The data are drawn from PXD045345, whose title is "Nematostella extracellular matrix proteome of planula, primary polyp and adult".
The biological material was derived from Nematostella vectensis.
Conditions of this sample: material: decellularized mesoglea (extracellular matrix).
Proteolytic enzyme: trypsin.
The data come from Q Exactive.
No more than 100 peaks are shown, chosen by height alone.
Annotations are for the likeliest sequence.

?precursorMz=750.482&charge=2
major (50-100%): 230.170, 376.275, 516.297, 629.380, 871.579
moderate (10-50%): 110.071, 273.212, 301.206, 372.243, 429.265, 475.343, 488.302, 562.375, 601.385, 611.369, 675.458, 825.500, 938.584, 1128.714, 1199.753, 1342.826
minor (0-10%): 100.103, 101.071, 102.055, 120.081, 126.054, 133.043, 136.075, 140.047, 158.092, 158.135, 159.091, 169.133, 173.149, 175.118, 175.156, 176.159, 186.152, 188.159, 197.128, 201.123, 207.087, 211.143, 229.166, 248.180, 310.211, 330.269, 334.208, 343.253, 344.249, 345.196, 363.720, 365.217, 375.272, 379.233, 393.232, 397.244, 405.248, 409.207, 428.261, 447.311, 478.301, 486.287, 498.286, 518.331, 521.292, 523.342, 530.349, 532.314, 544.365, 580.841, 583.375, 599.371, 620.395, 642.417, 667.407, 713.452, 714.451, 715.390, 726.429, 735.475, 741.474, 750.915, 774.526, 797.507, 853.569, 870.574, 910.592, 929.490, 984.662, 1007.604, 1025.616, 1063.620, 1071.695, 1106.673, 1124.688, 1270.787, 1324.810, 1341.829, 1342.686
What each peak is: 169.13 (PV-CO internal), 197.13 (PV internal), 201.12 (SI internal), 211.14 (IP internal), 230.17 (cleaved tag), 273.21 (a(1)), 301.21 (b(1)), 310.21 (IPV internal), 344.25 (a(2)), 372.24 (b(2)), 376.28 (y(1)), 397.24 (SIPV internal), 429.27 (b(3)), 475.34 (y(2)), 488.30 (a(4)), 498.29 (b(4)-H2O), 516.30 (b(4)), 544.37 (y(3)-H2O), 562.38 (y(3)), 601.39 (a(5)), 611.37 (b(5)-H2O), 629.38 (b(5)), 675.46 (y(4)), 726.43 (b(6)), 741.47 (p-H2O 2+), 774.53 (y(5)), 797.51 (a(7)), 825.50 (b(7)), 853.57 (y(6)-H2O), 871.58 (y(6)), 910.59 (a(8)), 938.58 (b(8)), 984.66 (y(7)), 1007.60 (b(9)-H2O), 1025.62 (b(9)), 1071.70 (y(8)), 1106.67 (b(10)-H2O), 1124.69 (b(10)), 1128.71 (y(9)), 1199.75 (y(10))
Candidates, best first:
  (tmt)-AAGSIPVISVK(tmt), 99%
Modifications: a TMT 6/10/11-plex tag on the N-terminus and a TMT 6/10/11-plex tag on K11 | Elemental formula: C63[13C]8H124N14[15N]2O18 | Calculated monoisotopic mass: 1498.9489 Da | Intensity explained: 77% | Backbone bonds with an ion: 10 of 10 | From protein: Perl (perl, A0A0F6QLW1) | Measured neutral mass: 1498.949 Da | Residues whose order the peaks leave open: none